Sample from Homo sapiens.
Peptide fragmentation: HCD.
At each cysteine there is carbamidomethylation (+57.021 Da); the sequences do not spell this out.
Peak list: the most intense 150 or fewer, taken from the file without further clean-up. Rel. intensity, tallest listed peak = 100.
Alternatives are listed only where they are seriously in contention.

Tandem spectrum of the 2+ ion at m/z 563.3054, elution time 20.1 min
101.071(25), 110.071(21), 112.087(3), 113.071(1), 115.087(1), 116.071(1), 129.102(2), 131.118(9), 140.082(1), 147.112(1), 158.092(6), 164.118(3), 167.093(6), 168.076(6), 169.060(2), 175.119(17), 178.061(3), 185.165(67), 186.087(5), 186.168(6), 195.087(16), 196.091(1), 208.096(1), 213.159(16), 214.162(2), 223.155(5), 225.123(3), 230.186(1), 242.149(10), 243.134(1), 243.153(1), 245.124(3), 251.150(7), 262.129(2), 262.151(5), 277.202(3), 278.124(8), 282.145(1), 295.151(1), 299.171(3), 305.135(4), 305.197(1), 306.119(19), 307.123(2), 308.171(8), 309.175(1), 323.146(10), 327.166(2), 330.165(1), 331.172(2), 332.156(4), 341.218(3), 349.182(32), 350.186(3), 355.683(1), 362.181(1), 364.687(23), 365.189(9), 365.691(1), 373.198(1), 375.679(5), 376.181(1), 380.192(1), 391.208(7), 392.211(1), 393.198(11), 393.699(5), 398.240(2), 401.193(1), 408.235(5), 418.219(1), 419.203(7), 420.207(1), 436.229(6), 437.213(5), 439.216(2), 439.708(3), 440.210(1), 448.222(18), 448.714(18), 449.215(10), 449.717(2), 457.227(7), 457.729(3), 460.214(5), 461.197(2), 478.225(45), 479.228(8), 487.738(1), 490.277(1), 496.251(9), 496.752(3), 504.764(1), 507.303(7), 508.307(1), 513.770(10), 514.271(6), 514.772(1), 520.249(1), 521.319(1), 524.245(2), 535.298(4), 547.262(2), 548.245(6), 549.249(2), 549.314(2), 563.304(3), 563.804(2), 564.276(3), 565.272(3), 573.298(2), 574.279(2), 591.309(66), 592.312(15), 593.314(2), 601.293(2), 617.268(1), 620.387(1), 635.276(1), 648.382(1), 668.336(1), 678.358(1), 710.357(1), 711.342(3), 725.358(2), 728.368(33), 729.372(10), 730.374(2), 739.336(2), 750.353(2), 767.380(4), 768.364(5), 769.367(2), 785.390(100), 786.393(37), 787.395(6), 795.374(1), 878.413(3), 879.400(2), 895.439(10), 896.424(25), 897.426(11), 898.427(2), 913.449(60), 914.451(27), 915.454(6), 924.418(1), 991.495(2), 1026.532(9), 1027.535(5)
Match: VLQGHLESSR
Certainty: firm
Modifications: none; Molecular formula: C47H80N16O16; Theoretical neutral mass: 1124.5938 Da; Mass error: +2.2 ppm; Share of listed intensity explained: 85%; Protein match: Platelet glycoprotein Ib alpha chain (GP1BA, P07359); Position in protein: 507-516; Taxon: Homo sapiens; Order taken from the database: none
Assigned peaks: Imm-Q at 101.071, Imm-H at 110.071, Imm-R-NH3 at 112.087, y1-NH3 at 158.092, internal-GH-CO at 167.093, y1 at 175.119, a2 at 185.165, internal-QG at 186.087, a2 iso1 at 186.168, internal-GH at 195.087, internal-GH iso1 at 196.091, b2 at 213.159, b2 iso1 at 214.162, internal-HL-CO at 223.155, internal-LE-H2O at 225.123, internal-LQ at 242.149, internal-LE at 243.134, internal-LQ iso1 at 243.153, y2-NH3 at 245.124, internal-HL at 251.150, y2 at 262.151, internal-LQG at 299.171, internal-GHL at 308.171, internal-GHL iso1 at 309.175, internal-QGH at 323.146, internal-LES at 330.165, y3-H2O at 331.172, y3-NH3 at 332.156, b3 at 341.218, y3 at 349.182, y3 iso1 at 350.186, y6-H2O++ at 355.683, internal-HLE-H2O at 362.181, y6++ at 364.687, y6++ iso1 at 365.189, y6++ iso2 at 365.691, internal-HLE at 380.192, y7++ at 393.198, y7++ iso1 at 393.699, b4 at 398.240, internal-LQGH at 436.229, internal-GHLE at 437.213, y8-H2O++ at 448.222, y8-NH3++ at 448.714, y8-NH3++ iso1 at 449.215, y8-NH3++ iso2 at 449.717, y8++ at 457.227, y8++ iso1 at 457.729, y4-H2O at 460.214, y4-NH3 at 461.197, y4 at 478.225, y4 iso1 at 479.228, y9-H2O++ at 504.764, a5 at 507.303, a5 iso1 at 508.307, y9++ at 513.770, y9++ iso1 at 514.271, y9++ iso2 at 514.772, b5 at 535.298, prec++ at 563.304, prec++ iso1 at 563.804, y5-H2O at 573.298, y5-NH3 at 574.279, y5 at 591.309, y5 iso1 at 592.312, y5 iso2 at 593.314, a6 at 620.387, b6 at 648.382, y6-H2O at 710.357, y6-NH3 at 711.342, y6 at 728.368, y6 iso1 at 729.372, y6 iso2 at 730.374, y7-H2O at 767.380, y7-NH3 at 768.364, y7-NH3 iso1 at 769.367, y7 at 785.390, y7 iso1 at 786.393, y7 iso2 at 787.395, y8-H2O at 895.439, y8-NH3 at 896.424, y8-NH3 iso1 at 897.426, y8-NH3 iso2 at 898.427, y8 at 913.449, y8 iso1 at 914.451, y8 iso2 at 915.454, y9 at 1026.532, y9 iso1 at 1027.535